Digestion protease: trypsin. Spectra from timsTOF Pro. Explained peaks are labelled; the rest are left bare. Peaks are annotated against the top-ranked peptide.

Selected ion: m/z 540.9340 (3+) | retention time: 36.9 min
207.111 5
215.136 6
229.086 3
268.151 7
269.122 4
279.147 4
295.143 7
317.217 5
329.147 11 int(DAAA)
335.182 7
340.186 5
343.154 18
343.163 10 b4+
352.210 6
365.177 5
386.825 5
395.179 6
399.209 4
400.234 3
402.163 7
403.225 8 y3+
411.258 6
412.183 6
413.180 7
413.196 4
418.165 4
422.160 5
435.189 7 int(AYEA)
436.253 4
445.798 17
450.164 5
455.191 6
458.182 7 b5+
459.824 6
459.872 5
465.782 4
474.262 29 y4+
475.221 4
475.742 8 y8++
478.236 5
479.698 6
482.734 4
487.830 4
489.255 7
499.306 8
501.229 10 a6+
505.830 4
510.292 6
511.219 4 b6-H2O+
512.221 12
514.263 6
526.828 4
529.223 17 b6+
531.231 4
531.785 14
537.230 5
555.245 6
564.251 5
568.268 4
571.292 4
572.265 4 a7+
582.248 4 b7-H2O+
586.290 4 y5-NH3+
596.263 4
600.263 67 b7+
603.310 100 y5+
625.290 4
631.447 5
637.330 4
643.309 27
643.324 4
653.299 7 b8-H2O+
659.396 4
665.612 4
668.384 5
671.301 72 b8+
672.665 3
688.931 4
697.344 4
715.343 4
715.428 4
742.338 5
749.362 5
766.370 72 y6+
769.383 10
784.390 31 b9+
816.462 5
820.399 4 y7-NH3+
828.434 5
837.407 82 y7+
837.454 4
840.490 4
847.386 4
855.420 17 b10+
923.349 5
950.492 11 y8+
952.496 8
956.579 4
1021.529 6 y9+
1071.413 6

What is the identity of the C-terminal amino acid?
Arginine, symbol R.

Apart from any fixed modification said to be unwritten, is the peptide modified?
Negative.

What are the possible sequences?
  PTGSDAAALAYEAVER [0.99]

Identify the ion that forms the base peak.
The peak at m/z 603.310 belongs to y5+, i.e. the last 5 residues (EAVER), charge 1+.